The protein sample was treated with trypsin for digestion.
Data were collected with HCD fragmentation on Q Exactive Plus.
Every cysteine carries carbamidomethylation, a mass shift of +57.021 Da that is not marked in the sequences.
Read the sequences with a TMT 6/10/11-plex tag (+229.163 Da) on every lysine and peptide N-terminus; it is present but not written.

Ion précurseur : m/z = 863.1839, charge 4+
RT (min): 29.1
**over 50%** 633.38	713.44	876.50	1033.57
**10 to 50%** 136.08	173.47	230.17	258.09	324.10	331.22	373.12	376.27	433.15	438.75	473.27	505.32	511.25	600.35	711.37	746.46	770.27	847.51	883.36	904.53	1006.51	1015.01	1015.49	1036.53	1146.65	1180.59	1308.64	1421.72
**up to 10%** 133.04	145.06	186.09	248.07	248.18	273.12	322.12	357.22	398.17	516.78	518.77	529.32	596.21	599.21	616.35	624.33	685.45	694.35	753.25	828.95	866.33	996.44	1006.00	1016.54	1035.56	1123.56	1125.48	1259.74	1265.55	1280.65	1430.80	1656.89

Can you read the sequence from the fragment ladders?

With m/z 863.1839 and charge 4+, the precursor has a neutral mass of 3448.706 Da.

For the y series, read from the C-terminus and start from water plus a proton (19.018):
y1 376.27: +357.25 = K(+229.16)
y2 505.32: +129.05 = E
y3 633.38: +128.06 = Q
y4 746.46: +113.08 = L/I
y5 847.51: +101.05 = T
y6 904.53: +57.02 = G
y7 1033.57: +129.04 = E
y8 1146.65: +113.08 = L/I
y9 1259.74: +113.09 = L/I
y11 1430.80: +171.06 = possibly G + N
y13 1656.89: +226.09 = possibly E + P
MH+ minus the last y ion: 1792.82 = an unassigned stretch

Stepping through the b ions from the N-terminus, beginning from a proton (1.007):
b1 331.22: +330.21 = T with the terminal +229.16
b3 529.32: +198.10 = possibly P + T
b4 600.35: +71.03 = A
b5 713.44: +113.09 = L/I
b6 876.50: +163.06 = Y
b7 1036.53: +160.03 = C(+57.02)
b8 1123.56: +87.03 = S
b9 1180.59: +57.03 = G
b10 1308.64: +128.05 = Q
b11 1421.72: +113.08 = L/I

The complement of y 1656.89 lies 372.11 from b 1421.72: an unassigned stretch

Partial sequence: T[198.10 Da]ALYCSGQL[372.11 Da][226.09 Da][171.06 Da]LLEGTLQEK. Read L as L or I.

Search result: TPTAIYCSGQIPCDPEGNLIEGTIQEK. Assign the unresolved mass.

PT accounts for the 198.10 gap (calc. 198.100).
PC(cam)D accounts for the 372.11 gap (calc. 372.110).
PE accounts for the 226.09 gap (calc. 226.095).
GN accounts for the 171.06 gap (calc. 171.064).
Calculated mass 3448.726 Da; observed 3448.706 Da.

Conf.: 99%
Fragment matches:
133.04  immonium C(cam)
136.08  immonium Y
145.06  SG internal
186.09  GQ internal
230.17  tag ion
248.07  CS internal
258.09  PC internal
273.12  SGQ internal
324.10  YC internal
331.22  b1
373.12  PCD internal
376.27  y1
398.17  PEGN internal
433.15  CSGQ internal
505.32  y2
511.25  PEGNL internal
529.32  b3
599.21  PCDPE internal
600.35  b4
616.35  y3-NH3
624.33  PEGNLI internal
633.38  y3
685.45  a5
713.44  b5
746.46  y4
828.95  y13(2+)
847.51  y5
876.50  b6
904.53  y6
1006.00  y16-H2O(2+)
1006.51  y16-H2O(2+) iso1
1015.01  y16(2+)
1016.54  y7-NH3
1033.57  y7
1036.53  b7
1123.56  b8
1146.65  y8
1180.59  b9
1259.74  y9
1280.65  a10
1308.64  b10
1421.72  b11
1430.80  y11
1656.89  y13